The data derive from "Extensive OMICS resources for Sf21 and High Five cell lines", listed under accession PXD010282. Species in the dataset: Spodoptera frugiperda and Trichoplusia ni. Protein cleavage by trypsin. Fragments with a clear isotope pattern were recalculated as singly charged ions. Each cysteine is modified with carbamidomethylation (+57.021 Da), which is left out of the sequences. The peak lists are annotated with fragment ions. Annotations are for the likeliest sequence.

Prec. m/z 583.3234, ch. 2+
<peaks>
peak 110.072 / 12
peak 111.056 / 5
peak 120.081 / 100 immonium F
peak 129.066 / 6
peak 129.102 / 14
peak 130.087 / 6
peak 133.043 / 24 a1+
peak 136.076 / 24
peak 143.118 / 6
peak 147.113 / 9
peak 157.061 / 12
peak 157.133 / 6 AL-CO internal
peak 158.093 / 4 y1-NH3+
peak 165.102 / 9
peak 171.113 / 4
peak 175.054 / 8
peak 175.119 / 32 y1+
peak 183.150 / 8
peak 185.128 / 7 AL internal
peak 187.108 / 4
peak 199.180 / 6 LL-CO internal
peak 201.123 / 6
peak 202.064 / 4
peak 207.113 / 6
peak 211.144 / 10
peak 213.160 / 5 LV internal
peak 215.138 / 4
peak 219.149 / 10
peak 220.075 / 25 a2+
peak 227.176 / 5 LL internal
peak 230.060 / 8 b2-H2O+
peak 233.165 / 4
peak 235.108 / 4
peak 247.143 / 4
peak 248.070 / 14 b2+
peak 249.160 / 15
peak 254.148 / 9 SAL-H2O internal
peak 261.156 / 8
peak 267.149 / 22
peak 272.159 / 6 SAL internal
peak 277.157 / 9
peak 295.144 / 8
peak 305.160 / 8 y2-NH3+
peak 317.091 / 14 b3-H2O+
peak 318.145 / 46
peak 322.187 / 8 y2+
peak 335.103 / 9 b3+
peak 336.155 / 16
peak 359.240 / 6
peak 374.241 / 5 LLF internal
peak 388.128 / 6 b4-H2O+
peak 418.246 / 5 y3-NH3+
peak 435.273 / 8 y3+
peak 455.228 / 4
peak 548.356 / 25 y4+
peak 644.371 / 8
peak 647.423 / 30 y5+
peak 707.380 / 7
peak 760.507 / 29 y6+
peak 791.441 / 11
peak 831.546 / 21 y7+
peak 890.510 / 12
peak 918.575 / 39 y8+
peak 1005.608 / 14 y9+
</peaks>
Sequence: CSSALVLLFR (prob. 0.99)
Modified residues: only the fixed ones; Monoisotopic mass: 1164.6325 Da; Precursor mass error: -0.2 ppm; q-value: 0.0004; Measured neutral mass: 1164.632 Da